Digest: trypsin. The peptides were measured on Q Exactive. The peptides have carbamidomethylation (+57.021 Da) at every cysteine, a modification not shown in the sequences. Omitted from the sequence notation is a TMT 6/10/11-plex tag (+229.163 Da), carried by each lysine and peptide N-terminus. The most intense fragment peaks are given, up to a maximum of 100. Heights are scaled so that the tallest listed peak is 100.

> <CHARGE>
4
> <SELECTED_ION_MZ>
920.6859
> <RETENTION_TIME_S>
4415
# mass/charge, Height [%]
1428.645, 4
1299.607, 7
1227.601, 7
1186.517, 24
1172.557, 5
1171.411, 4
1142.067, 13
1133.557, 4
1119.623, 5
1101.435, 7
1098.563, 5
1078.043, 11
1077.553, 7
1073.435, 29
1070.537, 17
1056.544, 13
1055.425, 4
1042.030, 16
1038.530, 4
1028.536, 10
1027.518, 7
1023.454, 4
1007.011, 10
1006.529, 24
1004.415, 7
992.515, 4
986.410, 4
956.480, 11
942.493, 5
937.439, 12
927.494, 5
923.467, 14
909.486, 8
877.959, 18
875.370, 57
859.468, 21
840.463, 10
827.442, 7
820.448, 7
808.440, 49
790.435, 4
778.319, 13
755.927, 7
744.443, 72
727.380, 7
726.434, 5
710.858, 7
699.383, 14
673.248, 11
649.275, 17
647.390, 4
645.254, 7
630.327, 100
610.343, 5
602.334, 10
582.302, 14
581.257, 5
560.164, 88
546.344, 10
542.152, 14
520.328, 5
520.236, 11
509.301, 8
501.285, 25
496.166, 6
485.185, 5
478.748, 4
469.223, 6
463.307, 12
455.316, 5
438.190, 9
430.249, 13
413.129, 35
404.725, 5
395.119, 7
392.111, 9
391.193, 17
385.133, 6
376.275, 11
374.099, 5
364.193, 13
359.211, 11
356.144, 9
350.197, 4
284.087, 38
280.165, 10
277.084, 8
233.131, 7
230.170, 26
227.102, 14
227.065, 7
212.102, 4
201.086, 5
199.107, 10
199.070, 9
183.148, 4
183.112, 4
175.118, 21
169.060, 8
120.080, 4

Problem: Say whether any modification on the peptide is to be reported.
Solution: Yes, it carries phosphorylation on S20.

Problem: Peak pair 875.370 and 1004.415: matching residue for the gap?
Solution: For a gap of 129.045, the match is glutamate (E), with residue mass 129.043.

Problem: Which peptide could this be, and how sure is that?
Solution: EAAEPLSEPKEDQEAAELLS[Phospho]EPEEESER
Posterior probability: 99%

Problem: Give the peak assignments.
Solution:
630.327 b4
875.370 y7
1073.435 y9-H3PO4
230.170 cleaved tag
501.285 b3
1186.517 y10-H3PO4
175.118 y1
877.959 b12(2+)
391.193 y3
649.275 y5
1042.030 b15(2+)
699.383 a5
1056.544 b8
1142.067 b17(2+)
778.319 y6
430.249 b2
956.480 internal PKEDQE
359.211 b1
520.236 y4
602.334 a4
840.463 b6
1028.536 a8
356.144 internal EPE
438.190 y7(2+)
909.486 b7-H2O
820.448 b11(2+)
1077.553 b16(2+)
727.380 b5
1299.607 y11-H3PO4
1004.415 y8
755.927 b10(2+)
827.442 internal PKEDQ
927.494 b7
485.185 internal EPEE
1171.411 y9
1133.557 b17-NH3(2+)
1428.645 y12-H3PO4
1038.530 b8-H2O
986.410 y8-H2O